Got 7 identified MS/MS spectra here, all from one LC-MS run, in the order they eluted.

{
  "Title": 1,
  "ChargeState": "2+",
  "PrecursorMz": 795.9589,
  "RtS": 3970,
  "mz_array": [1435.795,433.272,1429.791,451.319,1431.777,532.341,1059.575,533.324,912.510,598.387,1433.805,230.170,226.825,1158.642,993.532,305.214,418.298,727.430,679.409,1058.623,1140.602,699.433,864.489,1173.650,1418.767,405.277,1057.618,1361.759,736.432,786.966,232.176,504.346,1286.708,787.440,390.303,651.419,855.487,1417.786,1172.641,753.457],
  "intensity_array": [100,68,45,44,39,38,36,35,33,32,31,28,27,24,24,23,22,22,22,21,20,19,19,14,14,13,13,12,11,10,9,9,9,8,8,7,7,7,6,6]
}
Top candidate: (tmtpro)-QVFGQEFK(tmtpro)
P(correct): 99%
Next best: none in contention
Modifications: a TMTpro tag on the N-terminus and a TMTpro tag on K8; Formula: C62[13C]14H117N13[15N]4O19; Calculated monoisotopic mass: 1589.9063 Da
Peak identities: 305.21 = cleaved tag, 405.28 = a1, 433.27 = b1, 451.32 = y1, 504.35 = a2, 532.34 = b2, 598.39 = y2, 651.42 = a3, 679.41 = b3, 727.43 = y3, 736.43 = b4, 787.44 = precursor-17^2, 855.49 = y4, 864.49 = b5, 912.51 = y5, 993.53 = b6, 1059.58 = y6, 1140.60 = b7, 1158.64 = y7

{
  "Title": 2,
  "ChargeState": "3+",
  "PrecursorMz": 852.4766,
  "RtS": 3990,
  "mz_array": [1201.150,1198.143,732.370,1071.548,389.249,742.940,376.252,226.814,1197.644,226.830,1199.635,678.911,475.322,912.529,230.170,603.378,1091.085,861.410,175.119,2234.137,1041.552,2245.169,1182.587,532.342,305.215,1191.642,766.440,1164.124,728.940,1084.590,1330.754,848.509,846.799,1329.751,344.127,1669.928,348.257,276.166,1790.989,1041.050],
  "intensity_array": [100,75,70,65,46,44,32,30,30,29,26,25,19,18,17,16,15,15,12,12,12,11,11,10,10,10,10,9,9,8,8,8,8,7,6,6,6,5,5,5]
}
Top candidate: (tmtpro)-AVGAYSAK(tmtpro)QPLEPMDITR
P(correct): 99%
Next best: none in contention
Modifications: a TMTpro tag on the N-terminus and a TMTpro tag on K8; Formula: C101[13C]14H189N25[15N]4O33S; Calculated monoisotopic mass: 2554.4074 Da
Peak identities: 175.12 = y1, 276.17 = y2, 305.22 = cleaved tag, 344.13 = int PMD, 348.26 = a1, 376.25 = b1, 389.25 = y3, 475.32 = b2, 532.34 = b3, 603.38 = b4, 678.91 = b8^2, 732.37 = y6, 742.94 = b9^2, 766.44 = b5, 846.80 = precursor-17^3, 861.41 = y7, 912.53 = b12^2, 1041.05 = y16^2, 1041.55 = y16^2 M+1, 1071.55 = y9, 1182.59 = y10-17

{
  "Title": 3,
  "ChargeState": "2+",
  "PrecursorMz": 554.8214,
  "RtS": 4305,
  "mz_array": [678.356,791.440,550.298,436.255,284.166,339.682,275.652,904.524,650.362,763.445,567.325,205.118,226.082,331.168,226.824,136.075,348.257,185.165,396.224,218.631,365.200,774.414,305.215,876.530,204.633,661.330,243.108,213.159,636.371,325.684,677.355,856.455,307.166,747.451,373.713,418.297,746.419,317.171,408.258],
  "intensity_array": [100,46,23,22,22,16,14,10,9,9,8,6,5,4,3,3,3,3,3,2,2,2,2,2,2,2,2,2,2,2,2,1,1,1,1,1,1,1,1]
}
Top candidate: (tmtpro)-MNQLLVS
P(correct): 98%
Next best: none in contention
Modifications: a TMTpro tag on the N-terminus; Formula: C42[13C]7H86N10[15N]2O14S; Calculated monoisotopic mass: 1107.6283 Da
Peak identities: 185.17 = int LV-28, 205.12 = y2, 213.16 = int LV, 243.11 = int NQ, 305.22 = cleaved tag, 408.26 = a1, 436.26 = b1, 550.30 = b2, 650.36 = a3, 661.33 = b3-17, 678.36 = b3, 763.45 = a4, 774.41 = b4-17, 791.44 = b4, 876.53 = a5, 904.52 = b5

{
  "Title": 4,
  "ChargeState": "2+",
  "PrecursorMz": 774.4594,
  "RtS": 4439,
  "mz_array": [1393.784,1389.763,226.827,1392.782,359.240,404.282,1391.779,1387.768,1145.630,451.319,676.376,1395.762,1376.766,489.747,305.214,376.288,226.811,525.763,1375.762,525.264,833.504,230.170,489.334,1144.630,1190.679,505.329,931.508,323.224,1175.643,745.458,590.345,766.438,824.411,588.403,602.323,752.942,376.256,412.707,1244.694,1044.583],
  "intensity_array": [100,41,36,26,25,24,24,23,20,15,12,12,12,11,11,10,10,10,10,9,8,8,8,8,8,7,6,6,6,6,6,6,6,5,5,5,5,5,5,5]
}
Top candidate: (tmtpro)-VTLTNLGADIAR
P(correct): 90%
Next best: none in contention
Modifications: a TMTpro tag on the N-terminus; Formula: C61[13C]7H119N17[15N]2O21; Calculated monoisotopic mass: 1546.9003 Da
Peak identities: 305.21 = cleaved tag, 359.24 = y3, 376.29 = a1, 404.28 = b1, 505.33 = b2, 602.32 = y6, 833.50 = b5, 1144.63 = y11

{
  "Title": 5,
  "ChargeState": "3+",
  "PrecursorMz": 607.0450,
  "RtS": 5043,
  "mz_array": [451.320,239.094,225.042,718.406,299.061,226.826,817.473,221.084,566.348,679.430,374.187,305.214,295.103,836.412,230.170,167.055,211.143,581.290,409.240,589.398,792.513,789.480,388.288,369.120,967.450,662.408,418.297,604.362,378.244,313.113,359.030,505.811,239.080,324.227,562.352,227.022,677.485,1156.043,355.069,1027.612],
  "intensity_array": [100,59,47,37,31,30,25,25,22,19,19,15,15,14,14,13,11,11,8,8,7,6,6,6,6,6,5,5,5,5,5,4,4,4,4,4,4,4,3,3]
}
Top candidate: (tmtpro)-LGENVPLLIDK(tmtpro)
P(correct): 99%
Next best: none in contention
Modifications: a TMTpro tag on the N-terminus and a TMTpro tag on K11; Formula: C71[13C]14H145N15[15N]4O23; Calculated monoisotopic mass: 1818.1112 Da
Peak identities: 305.21 = cleaved tag, 324.23 = int PLL, 418.30 = b1, 451.32 = y1, 566.35 = y2, 604.36 = b3, 662.41 = y3-17, 679.43 = y3, 718.41 = b4, 789.48 = a5, 792.51 = y4, 817.47 = b5, 1027.61 = b7

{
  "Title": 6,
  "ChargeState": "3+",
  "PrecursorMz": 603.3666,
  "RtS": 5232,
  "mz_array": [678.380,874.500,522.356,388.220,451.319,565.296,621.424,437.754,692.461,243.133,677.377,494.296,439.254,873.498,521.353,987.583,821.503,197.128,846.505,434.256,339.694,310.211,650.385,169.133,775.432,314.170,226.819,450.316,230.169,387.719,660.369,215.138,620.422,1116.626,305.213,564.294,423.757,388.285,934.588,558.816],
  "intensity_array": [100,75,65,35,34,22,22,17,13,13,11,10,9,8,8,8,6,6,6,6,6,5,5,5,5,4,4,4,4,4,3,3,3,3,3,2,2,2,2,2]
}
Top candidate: (tmtpro)-EMLPVLEAVAK(tmtpro)
P(correct): 99%
Next best: none in contention
Modifications: a TMTpro tag on the N-terminus and a TMTpro tag on K11; Formula: C70[13C]14H144N14[15N]4O22S; Calculated monoisotopic mass: 1807.0774 Da
Peak identities: 169.13 = int PV-28, 197.13 = int PV, 215.14 = int LE-28, 243.13 = int LE, 305.21 = cleaved tag, 310.21 = int LPV, 314.17 = int LEA, 434.26 = b1, 439.25 = int PVLE, 451.32 = y1, 522.36 = y2, 565.30 = b2, 621.42 = y3, 650.39 = a3, 660.37 = b3-18, 678.38 = b3, 692.46 = y4, 775.43 = b4, 821.50 = y5, 846.51 = a5, 874.50 = b5, 934.59 = y6, 987.58 = b6, 1116.63 = b7

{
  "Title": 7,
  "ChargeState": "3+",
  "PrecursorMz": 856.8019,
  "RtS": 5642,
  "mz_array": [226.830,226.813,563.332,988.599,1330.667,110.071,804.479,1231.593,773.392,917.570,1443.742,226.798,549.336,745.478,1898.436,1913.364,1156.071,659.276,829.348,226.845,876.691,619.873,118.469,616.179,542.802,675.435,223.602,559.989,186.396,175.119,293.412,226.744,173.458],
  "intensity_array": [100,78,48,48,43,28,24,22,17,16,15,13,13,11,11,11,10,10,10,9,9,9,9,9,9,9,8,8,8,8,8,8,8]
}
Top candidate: (tmtpro)-VAVTELAHIVDETLAANNLDR
P(correct): 90%
Next best: none in contention
Modifications: a TMTpro tag on the N-terminus; Formula: C105[13C]7H187N29[15N]2O37; Calculated monoisotopic mass: 2567.3880 Da
Peak identities: 110.07 = imm(H), 175.12 = y1, 563.33 = b8^2, 619.87 = b9^2, 675.44 = b4, 773.39 = y7, 804.48 = b5, 917.57 = b6, 988.60 = b7, 1231.59 = y11, 1330.67 = y12, 1443.74 = y13

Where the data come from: Enzyme: trypsin. The spectra were recorded on Orbitrap Fusion Lumos.